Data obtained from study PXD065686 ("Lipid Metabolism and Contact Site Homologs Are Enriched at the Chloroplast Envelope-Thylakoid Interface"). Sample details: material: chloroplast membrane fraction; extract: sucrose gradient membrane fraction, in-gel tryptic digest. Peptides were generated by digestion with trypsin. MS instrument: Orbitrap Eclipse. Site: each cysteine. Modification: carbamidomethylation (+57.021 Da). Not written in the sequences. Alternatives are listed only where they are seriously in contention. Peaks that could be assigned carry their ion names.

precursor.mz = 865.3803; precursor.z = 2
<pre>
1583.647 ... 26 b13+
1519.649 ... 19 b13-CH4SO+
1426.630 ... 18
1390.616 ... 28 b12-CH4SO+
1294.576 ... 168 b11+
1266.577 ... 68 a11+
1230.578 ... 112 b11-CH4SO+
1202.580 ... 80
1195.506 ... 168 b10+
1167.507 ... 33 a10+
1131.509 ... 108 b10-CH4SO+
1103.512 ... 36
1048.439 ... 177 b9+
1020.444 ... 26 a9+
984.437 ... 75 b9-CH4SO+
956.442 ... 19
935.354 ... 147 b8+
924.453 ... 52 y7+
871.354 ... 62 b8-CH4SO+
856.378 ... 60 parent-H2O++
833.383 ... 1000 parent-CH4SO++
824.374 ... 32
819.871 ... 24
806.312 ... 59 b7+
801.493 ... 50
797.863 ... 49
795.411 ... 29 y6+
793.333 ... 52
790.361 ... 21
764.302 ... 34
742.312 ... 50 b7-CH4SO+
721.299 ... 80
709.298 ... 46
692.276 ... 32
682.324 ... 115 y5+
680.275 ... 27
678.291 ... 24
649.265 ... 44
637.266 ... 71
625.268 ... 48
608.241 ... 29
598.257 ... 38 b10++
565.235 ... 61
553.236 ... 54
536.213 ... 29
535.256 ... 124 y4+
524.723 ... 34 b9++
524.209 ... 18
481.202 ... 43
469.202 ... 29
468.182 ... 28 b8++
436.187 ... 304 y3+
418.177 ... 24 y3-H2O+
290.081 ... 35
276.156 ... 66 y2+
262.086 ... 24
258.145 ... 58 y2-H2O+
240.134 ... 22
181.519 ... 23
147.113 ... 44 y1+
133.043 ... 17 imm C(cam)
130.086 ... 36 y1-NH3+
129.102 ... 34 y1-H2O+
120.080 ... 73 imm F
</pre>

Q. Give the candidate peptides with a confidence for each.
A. GREM[+15.9949]NSDEIFVCEK (confidence 99%)

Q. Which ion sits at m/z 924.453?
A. Identity of m/z 924.453: y7+ - the last 7 residues (EIFVCEK), charge 1+.

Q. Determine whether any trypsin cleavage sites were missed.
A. 1 left uncut: after R2.